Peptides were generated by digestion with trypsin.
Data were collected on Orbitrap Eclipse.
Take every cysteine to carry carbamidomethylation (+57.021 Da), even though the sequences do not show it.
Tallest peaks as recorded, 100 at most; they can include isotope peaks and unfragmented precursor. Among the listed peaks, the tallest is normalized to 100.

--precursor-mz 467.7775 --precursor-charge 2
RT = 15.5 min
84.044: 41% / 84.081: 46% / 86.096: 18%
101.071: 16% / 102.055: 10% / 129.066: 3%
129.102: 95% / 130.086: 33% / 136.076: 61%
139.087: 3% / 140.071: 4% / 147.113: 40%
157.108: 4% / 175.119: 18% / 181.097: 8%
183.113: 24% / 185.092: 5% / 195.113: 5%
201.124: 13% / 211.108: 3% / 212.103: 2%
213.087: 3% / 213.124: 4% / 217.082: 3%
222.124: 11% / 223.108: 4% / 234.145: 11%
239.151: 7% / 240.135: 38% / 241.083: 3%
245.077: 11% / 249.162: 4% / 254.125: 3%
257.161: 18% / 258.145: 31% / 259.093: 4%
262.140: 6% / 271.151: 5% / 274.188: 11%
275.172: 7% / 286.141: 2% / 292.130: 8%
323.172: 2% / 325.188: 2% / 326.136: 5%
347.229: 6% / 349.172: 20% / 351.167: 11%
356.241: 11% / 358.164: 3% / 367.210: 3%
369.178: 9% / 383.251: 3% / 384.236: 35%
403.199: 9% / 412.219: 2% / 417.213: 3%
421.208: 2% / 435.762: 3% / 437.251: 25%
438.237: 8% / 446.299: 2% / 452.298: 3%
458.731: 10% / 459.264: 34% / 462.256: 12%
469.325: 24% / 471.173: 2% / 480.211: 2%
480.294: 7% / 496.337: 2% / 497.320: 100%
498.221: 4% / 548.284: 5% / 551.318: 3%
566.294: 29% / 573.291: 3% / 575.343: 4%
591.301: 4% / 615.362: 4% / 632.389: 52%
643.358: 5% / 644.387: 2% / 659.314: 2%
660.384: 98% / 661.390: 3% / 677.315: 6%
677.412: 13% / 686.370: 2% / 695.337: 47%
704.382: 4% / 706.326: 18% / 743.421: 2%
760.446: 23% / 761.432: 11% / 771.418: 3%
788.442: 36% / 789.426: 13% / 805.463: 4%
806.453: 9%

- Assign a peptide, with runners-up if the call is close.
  {"RNILYQK": "confident, 99%"}

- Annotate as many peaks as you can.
  y1 at 147.113; y2 at 275.172; y3 at 438.237; y4 at 551.318; b2 at 271.151; b3 at 384.236; b4 at 497.320; b4^2+ at 249.162; b5 at 660.384; b6 at 788.442; y1-H2O at 129.102; y1-NH3 at 130.086; y2-H2O at 257.161; y2-NH3 at 258.145; y3-NH3 at 421.208; b2-NH3 at 254.125; b3-NH3 at 367.210; b4-NH3 at 480.294; b5-NH3 at 643.358; b6-NH3 at 771.418; a3 at 356.241; a4 at 469.325; a5 at 632.389; a6 at 760.446; prec-NH3^2+ at 459.264; internal-YQ at 292.130; Q-NH3 immonium at 84.044; K-NH3 immonium at 84.081; L/I immonium at 86.096; Q immonium at 101.071; Y immonium at 136.076; b5 isotope at 661.390
Probable co-eluting peptide: EVDEISDK [z=2] - y2 at 262.140; y3 at 349.172; y4 at 462.256; y5 at 591.301; y6 at 706.326